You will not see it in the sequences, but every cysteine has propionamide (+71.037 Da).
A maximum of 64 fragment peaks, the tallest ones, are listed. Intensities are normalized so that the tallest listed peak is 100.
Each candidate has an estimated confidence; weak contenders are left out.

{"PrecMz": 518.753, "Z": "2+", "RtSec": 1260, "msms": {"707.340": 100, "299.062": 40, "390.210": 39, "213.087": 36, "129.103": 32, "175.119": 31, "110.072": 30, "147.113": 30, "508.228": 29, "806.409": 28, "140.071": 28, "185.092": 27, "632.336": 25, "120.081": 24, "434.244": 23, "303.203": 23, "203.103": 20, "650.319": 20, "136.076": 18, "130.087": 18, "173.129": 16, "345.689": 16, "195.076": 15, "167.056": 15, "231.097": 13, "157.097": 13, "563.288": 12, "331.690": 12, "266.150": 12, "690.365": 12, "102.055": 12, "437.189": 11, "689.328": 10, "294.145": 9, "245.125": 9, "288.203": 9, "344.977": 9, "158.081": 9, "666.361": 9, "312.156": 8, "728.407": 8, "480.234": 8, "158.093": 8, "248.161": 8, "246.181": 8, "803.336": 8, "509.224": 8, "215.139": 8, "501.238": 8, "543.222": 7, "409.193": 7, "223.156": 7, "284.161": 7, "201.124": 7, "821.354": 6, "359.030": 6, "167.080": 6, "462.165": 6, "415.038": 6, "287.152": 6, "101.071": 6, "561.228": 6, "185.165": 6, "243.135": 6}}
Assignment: ETVGSEMGVK
P(correct): 99%
PTMs: none | Calculated mass: 1035.4907 Da | Matched intensity: 39% | Observed mass: 1035.491 Da
Peak annotations: y7 = 707.340, b2-18 = 213.087, y1-18 = 129.103, y1 = 147.113, y8 = 806.409, y4 = 434.244, y3 = 303.203, a2 = 203.103, y6 = 650.319, y1-17 = 130.087, b2 = 231.097, y5 = 563.288, a1 = 102.055, y7-18 = 689.328, b3-18 = 312.156, y2 = 246.181

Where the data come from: Proteolytic enzyme: trypsin. The instrument in this experiment was Q Exactive.